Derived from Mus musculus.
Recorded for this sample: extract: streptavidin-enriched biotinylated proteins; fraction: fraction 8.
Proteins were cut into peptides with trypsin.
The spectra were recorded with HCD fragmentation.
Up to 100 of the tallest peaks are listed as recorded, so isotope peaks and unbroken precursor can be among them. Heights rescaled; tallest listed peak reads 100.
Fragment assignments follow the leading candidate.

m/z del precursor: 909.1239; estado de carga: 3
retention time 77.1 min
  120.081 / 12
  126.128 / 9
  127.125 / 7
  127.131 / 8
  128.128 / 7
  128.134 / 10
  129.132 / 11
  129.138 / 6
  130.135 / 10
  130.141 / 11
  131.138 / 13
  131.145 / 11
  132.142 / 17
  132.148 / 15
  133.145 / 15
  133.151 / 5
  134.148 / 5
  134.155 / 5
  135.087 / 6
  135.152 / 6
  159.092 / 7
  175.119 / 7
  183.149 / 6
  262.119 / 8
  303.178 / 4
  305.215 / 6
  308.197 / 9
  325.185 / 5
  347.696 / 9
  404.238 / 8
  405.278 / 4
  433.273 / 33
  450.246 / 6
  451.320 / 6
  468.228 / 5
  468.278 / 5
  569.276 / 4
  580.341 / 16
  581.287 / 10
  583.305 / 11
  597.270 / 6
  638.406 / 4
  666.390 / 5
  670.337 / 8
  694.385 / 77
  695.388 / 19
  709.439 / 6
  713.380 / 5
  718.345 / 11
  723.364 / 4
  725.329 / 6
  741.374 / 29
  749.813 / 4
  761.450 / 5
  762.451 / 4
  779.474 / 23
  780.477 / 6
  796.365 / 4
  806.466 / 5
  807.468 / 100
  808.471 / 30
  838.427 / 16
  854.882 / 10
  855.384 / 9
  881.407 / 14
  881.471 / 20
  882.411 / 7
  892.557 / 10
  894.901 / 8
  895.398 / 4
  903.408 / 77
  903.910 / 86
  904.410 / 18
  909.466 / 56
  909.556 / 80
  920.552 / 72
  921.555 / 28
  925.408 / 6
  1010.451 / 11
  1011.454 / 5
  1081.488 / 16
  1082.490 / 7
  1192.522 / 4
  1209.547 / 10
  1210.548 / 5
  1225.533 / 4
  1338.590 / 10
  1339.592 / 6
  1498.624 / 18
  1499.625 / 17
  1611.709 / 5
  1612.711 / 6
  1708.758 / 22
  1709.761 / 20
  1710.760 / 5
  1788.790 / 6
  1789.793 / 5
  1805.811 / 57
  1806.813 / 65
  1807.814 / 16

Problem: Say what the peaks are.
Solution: 807.468 = b4 | 903.910 = y14++ iso1 | 694.385 = b3 | 903.408 = y14++ | 920.552 = b5 | 1806.813 = y14 iso1 | 1805.811 = y14 | 433.273 = b1 | 808.471 = b4 iso1 | 921.555 = b5 iso1 | 779.474 = a4 | 1708.758 = y13 | 1709.761 = y13 iso1 | 695.388 = b3 iso1 | 1498.624 = y11 | 904.410 = y14++ iso2 | 132.142 = tag reporter | 1499.625 = y11 iso1 | 1807.814 = y14 iso2 | 580.341 = b2 | 1081.488 = y8 | 132.148 = tag reporter | 133.145 = tag reporter | 881.407 = y6 | 131.138 = tag reporter | 120.081 = imm(F) | 1010.451 = y7 | 129.132 = tag reporter | 130.141 = tag reporter | 718.345 = y5 | 131.145 = tag reporter | 892.557 = a5 | 128.134 = tag reporter | 1209.547 = y9 | 854.882 = y13++ | 1338.590 = y10 | 130.135 = tag reporter | 581.287 = y4 | 855.384 = y13++ iso1 | 308.197 = int. IPP | 126.128 = tag reporter | 127.131 = tag reporter | 894.901 = y14-NH3++ | 262.119 = int. FN | 175.119 = y1 | 1082.490 = y8 iso1 | 127.125 = tag reporter | 128.128 = tag reporter | 882.411 = y6 iso1 | 1339.592 = y10 iso1 | 597.270 = int. PPIC(cam)E | 1612.711 = y12 iso1 | 1788.790 = y14-NH3 | 135.152 = tag reporter | 129.138 = tag reporter | 450.246 = y3 | 725.329 = int. PPIC(cam)EQ | 305.215 = intact tag | 780.477 = a4 iso1 | 1611.709 = y12 | 134.148 = tag reporter | 134.155 = tag reporter | 1210.548 = y9 iso1 | 133.151 = tag reporter | 666.390 = a3 | 1710.760 = y13 iso2 | 468.228 = int. PPIC(cam) | 1789.793 = y14-NH3 iso1 | 1011.454 = y7 iso1 | 895.398 = y14-NH3++ iso1 | 749.813 = y11++ | 1192.522 = y9-NH3 | 405.278 = a1 | 303.178 = y2

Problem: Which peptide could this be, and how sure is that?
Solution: {"(tmtpro)-QFNLIPPIC(cam)EQAEYHMFQR": 0.99}

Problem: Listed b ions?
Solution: b1, b2, b3, b4 and b5.

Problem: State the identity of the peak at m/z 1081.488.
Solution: Ion: y8. m/z: 1081.488. Corresponds to the last 8 residues (AEYHMFQR), charge 1+.